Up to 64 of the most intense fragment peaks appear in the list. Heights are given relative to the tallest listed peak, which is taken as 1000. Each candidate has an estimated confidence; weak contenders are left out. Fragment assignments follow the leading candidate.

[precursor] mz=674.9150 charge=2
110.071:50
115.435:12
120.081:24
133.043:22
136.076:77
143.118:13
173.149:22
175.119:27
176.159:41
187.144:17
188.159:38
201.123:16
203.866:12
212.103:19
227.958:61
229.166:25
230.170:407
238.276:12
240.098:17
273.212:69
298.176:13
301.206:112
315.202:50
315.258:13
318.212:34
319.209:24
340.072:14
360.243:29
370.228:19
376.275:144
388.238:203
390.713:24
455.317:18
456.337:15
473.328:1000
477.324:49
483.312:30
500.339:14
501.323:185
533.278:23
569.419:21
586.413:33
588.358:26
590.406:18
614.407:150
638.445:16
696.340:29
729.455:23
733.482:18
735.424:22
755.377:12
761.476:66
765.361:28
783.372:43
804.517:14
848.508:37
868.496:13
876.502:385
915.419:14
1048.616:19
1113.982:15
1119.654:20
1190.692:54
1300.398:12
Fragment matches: 376.275 (y1 +K(+229.16)), 473.328 (y2 +P), 588.358 (y3 +D), 735.424 (y4 +F), 848.508 (y5 +L), 1048.616 (y7 +SI), 301.206 (b1 +(+229.16)-A), 388.238 (b2 +S), 501.323 (b3 +I), 614.407 (b4 +L), 761.476 (b5 +F), 876.502 (b6 +D), 455.317 (y2-H2O), 370.228 (b2-H2O), 483.312 (b3-H2O), 273.212 (a1), 360.243 (a2), 586.413 (a4), 733.482 (a5), 201.123 (internal SI), 120.081 (imm. F), 230.170 (whole tag)
Ranking:
#1 (+229.16)-ASILFDPK(+229.16) (confident, 99%)
Modified residues: a TMT 6/10/11-plex tag on the N-terminus and a TMT 6/10/11-plex tag on K8; Formula: C58[13C]8H107N11[15N]2O16; Theoretical neutral mass: 1347.8168 Da; Precursor mass error: -1.0 ppm; Explained intensity: 74%; Backbone bonds with an ion: 7 of 7; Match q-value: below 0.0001; Precursor neutral mass: 1347.815 Da; Residues the ladder does not order: none

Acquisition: Derived from Drosophila melanogaster. Sample conditions: material: embryos; time: 18-24 h after egg laying; extract: anti-HA immunoprecipitation; mixed conditions: BRWD3-HA IP and Oregon-R control IP, 3 replicates each. Protein cleavage by trypsin. How were the spectra acquired? On Orbitrap Fusion, using HCD.